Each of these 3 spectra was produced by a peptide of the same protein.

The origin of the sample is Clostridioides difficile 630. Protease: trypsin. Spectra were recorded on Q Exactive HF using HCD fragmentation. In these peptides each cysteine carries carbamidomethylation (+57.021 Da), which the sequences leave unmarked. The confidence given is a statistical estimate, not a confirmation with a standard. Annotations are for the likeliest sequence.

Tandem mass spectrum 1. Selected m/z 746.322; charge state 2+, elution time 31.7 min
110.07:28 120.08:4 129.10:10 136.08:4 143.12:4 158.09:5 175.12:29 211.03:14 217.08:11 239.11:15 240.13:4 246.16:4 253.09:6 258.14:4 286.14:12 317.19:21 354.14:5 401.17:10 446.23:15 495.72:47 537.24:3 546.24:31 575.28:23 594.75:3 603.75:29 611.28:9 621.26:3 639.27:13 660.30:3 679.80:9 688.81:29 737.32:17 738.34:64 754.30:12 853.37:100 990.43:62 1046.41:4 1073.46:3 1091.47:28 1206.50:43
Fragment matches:
* 110.07 = immonium H
* 136.08 = immonium Y
* 158.09 = y1-17
* 175.12 = y1
* 217.08 = int DT
* 239.11 = int TH
* 246.16 = y2
* 253.09 = int HD
* 258.14 = a3
* 286.14 = b3
* 317.19 = y3
* 354.14 = int DTH
* 401.17 = b4
* 446.23 = y4
* 495.72 = y8(2+)
* 537.24 = y9-18(2+)
* 546.24 = y9(2+)
* 575.28 = y5
* 594.75 = y10-18(2+)
* 603.75 = y10(2+)
* 611.28 = a6
* 621.26 = b6-18
* 639.27 = b6
* 660.30 = y11(2+)
* 679.80 = y12-18(2+)
* 688.81 = y12(2+)
* 737.32 = parent-18(2+)
* 738.34 = y6
* 754.30 = b7
* 853.37 = y7
* 990.43 = y8
* 1046.41 = b9
* 1073.46 = y9-18
* 1091.47 = y9
* 1206.50 = y10
Rank 1: DGIDTHDYEEAAR
Match confidence: confident, 99%

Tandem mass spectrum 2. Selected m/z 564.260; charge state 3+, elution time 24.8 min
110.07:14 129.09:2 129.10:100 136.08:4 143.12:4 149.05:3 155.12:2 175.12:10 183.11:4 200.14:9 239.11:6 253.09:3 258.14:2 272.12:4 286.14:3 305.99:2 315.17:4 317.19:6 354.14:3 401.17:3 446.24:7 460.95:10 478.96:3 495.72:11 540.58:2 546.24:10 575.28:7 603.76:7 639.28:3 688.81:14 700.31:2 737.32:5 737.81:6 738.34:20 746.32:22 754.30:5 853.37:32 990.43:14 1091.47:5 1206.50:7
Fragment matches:
* 110.07 = immonium H
* 136.08 = immonium Y
* 175.12 = y1
* 183.11 = b2-17
* 200.14 = b2
* 239.11 = int TH
* 253.09 = int HD
* 272.12 = int EAA
* 286.14 = int DGI
* 315.17 = b3
* 317.19 = y3
* 354.14 = int DTH
* 401.17 = int DGID
* 446.24 = y4
* 495.72 = y8(2+)
* 540.58 = y14(3+)
* 546.24 = y9(2+)
* 575.28 = y5
* 603.76 = y10(2+)
* 688.81 = y12(2+)
* 737.32 = y13-18(2+)
* 737.81 = y13-17(2+)
* 738.34 = y6
* 746.32 = y13(2+)
* 853.37 = y7
* 990.43 = y8
* 1091.47 = y9
* 1206.50 = y10
Rank 1: AKDGIDTHDYEEAAR
Match confidence: confident, 99%

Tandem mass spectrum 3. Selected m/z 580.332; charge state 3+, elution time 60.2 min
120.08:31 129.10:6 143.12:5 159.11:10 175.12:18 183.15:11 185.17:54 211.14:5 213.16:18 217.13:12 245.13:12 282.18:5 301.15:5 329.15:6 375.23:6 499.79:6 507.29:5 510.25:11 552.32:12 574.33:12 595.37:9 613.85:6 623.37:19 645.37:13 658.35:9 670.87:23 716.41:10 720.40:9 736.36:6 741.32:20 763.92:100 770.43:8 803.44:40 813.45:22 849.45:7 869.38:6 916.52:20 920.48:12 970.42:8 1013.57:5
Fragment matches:
* 175.12 = y1
* 185.17 = a2
* 213.16 = b2
* 282.18 = b3-18
* 301.15 = int SVN
* 375.23 = y3
* 499.79 = y9(2+)
* 574.33 = parent-18(3+)
* 613.85 = y11(2+)
* 658.35 = y6
* 670.87 = y12(2+)
* 720.40 = y13(2+)
* 763.92 = y14(2+)
* 813.45 = y15(2+)
Rank 1: IVSVNVELARPGESIR
Match confidence: confident, 99%

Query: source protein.
Glycine/sarcosine/betaine reductase complex,protein B, alpha and beta subunits (CD630_17400, Q186U8).

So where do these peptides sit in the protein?
IVSVNVELARPGESIR (43-58), AKDGIDTHDYEEAAR (140-154), DGIDTHDYEEAAR (142-154).

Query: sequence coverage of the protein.
Covered residues: 31/428 (7%).